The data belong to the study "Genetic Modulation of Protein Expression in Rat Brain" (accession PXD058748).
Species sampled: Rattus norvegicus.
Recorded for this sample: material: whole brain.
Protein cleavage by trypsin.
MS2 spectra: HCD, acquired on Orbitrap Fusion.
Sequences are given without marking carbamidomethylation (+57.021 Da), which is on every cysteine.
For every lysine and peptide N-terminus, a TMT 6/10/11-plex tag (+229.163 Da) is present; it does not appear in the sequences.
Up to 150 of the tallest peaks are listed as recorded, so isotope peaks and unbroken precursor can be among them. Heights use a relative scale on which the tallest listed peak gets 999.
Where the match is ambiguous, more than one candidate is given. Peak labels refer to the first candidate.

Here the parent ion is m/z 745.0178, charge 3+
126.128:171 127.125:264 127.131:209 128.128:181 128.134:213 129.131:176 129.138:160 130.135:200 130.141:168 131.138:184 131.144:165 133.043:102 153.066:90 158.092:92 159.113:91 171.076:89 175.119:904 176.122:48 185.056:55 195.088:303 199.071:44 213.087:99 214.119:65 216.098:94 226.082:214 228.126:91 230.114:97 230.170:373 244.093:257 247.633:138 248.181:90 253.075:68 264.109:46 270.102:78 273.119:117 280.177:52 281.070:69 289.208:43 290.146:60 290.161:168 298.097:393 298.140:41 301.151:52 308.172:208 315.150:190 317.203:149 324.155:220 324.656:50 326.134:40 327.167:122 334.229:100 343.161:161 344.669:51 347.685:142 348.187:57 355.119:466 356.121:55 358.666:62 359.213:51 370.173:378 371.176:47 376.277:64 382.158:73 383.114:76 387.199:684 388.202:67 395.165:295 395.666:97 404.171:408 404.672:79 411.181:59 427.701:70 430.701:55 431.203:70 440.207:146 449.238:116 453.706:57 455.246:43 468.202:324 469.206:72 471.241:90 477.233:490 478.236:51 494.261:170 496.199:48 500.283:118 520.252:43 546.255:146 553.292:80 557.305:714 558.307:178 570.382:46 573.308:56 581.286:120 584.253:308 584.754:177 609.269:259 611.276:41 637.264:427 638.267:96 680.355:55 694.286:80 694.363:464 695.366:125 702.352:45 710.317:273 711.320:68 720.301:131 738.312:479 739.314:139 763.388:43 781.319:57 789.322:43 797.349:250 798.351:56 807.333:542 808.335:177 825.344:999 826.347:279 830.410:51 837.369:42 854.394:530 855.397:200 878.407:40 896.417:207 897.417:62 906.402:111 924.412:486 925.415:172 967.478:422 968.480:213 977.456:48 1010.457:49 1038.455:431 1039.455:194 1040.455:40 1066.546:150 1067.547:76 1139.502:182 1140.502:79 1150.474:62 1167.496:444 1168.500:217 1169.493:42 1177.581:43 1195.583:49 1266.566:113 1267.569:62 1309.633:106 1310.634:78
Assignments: y_1+ 175.119 | y_2+ 290.146 | y_3+ 387.199 | y_4+ 500.283 | y_5+ 557.305 | y_6+ 694.363 | y_6++ 347.685 | y_7+ 854.394 | y_7++ 427.701 | y_8+ 967.478 | y_9+ 1066.546 | y_10+ 1195.583 | y_11+ 1309.633 | b_1+ 317.203 | b_2+ 477.233 | b_3+ 637.264 | b_4+ 738.312 | b_5+ 825.344 | b_6+ 924.412 | b_7+ 1038.455 | b_8+ 1167.496 | b_9+ 1266.566 | y_1-NH3+ 158.092 | y_2-NH3+ 273.119 | y_3-NH3+ 370.173 | y_7-NH3+ 837.369 | y_10-H2O+ 1177.581 | b_4-H2O+ 720.301 | b_5-H2O+ 807.333 | b_6-H2O+ 906.402 | b_8-NH3+ 1150.474 | a_1+ 289.208 | a_2+ 449.238 | a_3+ 609.269 | a_4+ 710.317 | a_5+ 797.349 | a_6+ 896.417 | a_7+ 1010.457 | a_8+ 1139.502 | HG internal 195.088 | PD internal 213.087 | VN internal 214.119 | NE-CO internal 216.098 | NE-H2O internal 226.082 | NE internal 244.093 | CH-CO internal 270.102 | CH internal 298.097 | SVN internal 301.151 | HGI internal 308.172 | VNE internal 343.161 | CHG internal 355.119 | ICH internal 411.181 | ICHG internal 468.202 | imm(C(cam)) 133.043 | cleaved tag 230.170 | reporter ion 126.128 | reporter ion 127.125 | reporter ion 127.131 | reporter ion 128.128 | reporter ion 128.134 | reporter ion 129.131 | reporter ion 129.138 | reporter ion 130.135 | reporter ion 130.141 | reporter ion 131.138 | reporter ion 131.144 | y_1+ isotope 176.122 | y_6++ isotope 348.187 | CHG internal isotope 356.121 | y_3-NH3+ isotope 371.176 | y_3+ isotope 388.202 | ICHG internal isotope 469.206 | b_2+ isotope 478.236 | y_5+ isotope 558.307 | b_3+ isotope 638.267 | y_6+ isotope 695.366 | a_4+ isotope 711.320 | b_4+ isotope 739.314 | a_5+ isotope 798.351 | b_5-H2O+ isotope 808.335 | b_5+ isotope 826.347 | y_7+ isotope 855.397 | a_6+ isotope 897.417 | b_6+ isotope 925.415 | y_8+ isotope 968.480 | b_7+ isotope 1039.455 | b_7+ 2nd isotope 1040.455 | y_9+ isotope 1067.547 | a_8+ isotope 1140.502 | b_8+ isotope 1168.500 | b_8+ 2nd isotope 1169.493 | b_9+ isotope 1267.569 | y_11+ isotope 1310.634
Peptide candidates:
#1 SCCTSVNEVICHGIPDR, probability 0.99
Mods: only the fixed ones
Elemental formula: C87[13C]4H150N27[15N]O31S3
Monoisotopic mass: 2232.0288 Da
Explained intensity: 79%
Bond coverage: 16 of 16
Precursor neutral mass: 2232.032 Da